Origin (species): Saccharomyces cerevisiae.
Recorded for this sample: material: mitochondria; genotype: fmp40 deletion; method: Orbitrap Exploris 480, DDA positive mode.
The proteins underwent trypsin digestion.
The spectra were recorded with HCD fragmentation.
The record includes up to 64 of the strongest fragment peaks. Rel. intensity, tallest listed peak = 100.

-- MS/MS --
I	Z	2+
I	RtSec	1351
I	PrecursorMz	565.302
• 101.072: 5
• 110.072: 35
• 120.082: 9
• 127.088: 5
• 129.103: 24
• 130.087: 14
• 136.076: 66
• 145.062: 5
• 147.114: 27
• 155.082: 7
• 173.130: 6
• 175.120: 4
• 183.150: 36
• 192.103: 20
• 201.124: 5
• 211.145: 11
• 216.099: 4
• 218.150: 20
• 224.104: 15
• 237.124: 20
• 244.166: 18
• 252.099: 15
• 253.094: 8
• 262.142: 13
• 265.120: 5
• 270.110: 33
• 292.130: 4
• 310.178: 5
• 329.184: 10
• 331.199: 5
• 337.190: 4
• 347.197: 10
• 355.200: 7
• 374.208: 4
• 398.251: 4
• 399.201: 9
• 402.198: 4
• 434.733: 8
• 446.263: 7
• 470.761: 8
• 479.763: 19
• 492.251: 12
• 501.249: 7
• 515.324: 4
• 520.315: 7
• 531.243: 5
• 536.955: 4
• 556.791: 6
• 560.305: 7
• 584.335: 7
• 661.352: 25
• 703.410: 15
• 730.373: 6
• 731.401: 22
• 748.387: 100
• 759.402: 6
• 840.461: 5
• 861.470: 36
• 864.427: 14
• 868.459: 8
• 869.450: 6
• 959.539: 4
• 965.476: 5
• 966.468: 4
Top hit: RIQWFHDK, 99%
Modifications: none
Formula: C53H76N16O12
Monoisotopic mass: 1128.5829 Da
Observed mass: 1128.589 Da
Order not shown by the fragments: R1-Q3
Labelled peaks:
Imm-Q	101.072
Imm-H	110.072
Imm-F	120.082
y1-18	129.103
y1-17	130.087
y1	147.114
y2	262.142
y4-17(2+)	265.120
b3	398.251
y3	399.201
b6(2+)	434.733
b7(2+)	492.251
precursor-17(2+)	556.791
b4	584.335
a5	703.410
b5	731.401
b6	868.459
b7-18	965.476
b7-17	966.468
Another precursor seems to contribute: DGPLSTNVEAK/2 at m/z 565.79, with y2 218.150, b3 270.110, y4 446.263, y5 560.305, y6 661.352, y7 748.387, y8 861.470